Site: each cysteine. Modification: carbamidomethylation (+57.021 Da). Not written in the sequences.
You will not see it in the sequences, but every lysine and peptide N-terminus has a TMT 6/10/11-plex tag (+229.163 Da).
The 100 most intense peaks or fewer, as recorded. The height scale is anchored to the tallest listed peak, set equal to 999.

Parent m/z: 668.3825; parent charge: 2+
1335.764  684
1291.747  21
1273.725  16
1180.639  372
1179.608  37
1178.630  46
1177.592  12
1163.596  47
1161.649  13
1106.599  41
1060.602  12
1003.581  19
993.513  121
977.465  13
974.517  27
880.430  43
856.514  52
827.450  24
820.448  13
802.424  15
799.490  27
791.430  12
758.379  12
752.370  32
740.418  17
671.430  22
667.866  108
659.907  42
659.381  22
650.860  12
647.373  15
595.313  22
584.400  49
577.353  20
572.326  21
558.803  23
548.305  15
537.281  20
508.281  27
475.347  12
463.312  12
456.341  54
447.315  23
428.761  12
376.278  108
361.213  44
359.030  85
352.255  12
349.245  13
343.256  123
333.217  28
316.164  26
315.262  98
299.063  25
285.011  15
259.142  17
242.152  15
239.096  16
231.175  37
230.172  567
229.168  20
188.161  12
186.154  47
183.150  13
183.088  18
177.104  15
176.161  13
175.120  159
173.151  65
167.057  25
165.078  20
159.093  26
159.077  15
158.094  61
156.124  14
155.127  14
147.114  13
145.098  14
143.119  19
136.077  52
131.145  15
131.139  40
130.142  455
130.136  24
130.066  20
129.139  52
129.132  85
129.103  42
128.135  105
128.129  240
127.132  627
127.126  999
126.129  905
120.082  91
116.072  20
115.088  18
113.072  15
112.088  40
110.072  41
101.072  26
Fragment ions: y1 at 175.12, y5 at 537.28, y7 at 752.37, y8 at 880.43, y9 at 993.51, b1 at 343.26, b2 at 456.34, b3 at 584.40, b4 at 671.43, b5 at 799.49, b6 at 856.51, b7 at 1003.58, b8 at 1060.60, b9 at 1161.65, y1-NH3 at 158.09, y2-NH3 at 259.14, y3-NH3 at 316.16, a1 at 315.26, parent-H2O++ at 659.38, parent at 1335.76, imm Q at 101.07, imm R-NH3 at 112.09, imm F at 120.08, intact tag at 230.17, tag reporter at 126.13, tag reporter at 127.13, tag reporter at 127.13, tag reporter at 128.13, tag reporter at 128.14, tag reporter at 129.13, tag reporter at 129.14, tag reporter at 130.14, tag reporter at 130.14, tag reporter at 131.14, tag reporter at 131.15, intact tag iso1 at 231.18
Candidate sequences: {"ILQSQGFGTR": "very high"}
Modifications: only the fixed ones
Molecular formula: C56[13C]4H99N16[15N]O17
Precursor error: -0.4 ppm
Cleavages seen: 9 of 9
Protein match: Pseudouridine synthase (rsuA2, Q0K7M8)
Location: 6-15
Protein's organism: Cupriavidus necator
Observed mass: 1334.750 Da
Order taken from the database: none

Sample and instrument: Sample: Cupriavidus necator H16. Sample conditions: strain: H16; material: cells. Protein cleavage by trypsin. Source instrument: Q Exactive. Fragments with a clear isotope pattern were recalculated as singly charged ions.